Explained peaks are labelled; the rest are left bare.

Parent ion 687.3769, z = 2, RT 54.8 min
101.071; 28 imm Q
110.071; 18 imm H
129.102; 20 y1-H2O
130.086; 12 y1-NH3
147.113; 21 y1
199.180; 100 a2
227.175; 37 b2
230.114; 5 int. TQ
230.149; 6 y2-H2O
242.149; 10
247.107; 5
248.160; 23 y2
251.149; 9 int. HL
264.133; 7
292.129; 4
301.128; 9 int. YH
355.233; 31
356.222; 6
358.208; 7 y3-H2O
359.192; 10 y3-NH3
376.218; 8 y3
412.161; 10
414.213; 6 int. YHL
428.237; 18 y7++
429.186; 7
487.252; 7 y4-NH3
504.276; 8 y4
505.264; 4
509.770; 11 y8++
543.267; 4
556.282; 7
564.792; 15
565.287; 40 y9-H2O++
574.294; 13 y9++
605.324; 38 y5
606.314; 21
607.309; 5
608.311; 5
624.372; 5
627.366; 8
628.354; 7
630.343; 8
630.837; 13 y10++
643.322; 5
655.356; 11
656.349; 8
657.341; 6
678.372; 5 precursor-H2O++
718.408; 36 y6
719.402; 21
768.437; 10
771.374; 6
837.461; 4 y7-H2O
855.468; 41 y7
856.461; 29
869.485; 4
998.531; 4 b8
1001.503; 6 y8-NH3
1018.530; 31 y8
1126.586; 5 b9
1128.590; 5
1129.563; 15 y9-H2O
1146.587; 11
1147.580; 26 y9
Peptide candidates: {"LIQ(+0.98)YHLTQQTK": "fair, 75%", "LIQYHLTQQTK isolated at M+1": "speculative, 25%"}
Organism: Homo sapiens

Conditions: The sample material stems from Homo sapiens. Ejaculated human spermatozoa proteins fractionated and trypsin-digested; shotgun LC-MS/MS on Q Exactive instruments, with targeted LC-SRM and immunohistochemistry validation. Conditions of this sample: material: ejaculated spermatozoa. The peptides result from digestion with trypsin. Fragmentation mode: HCD.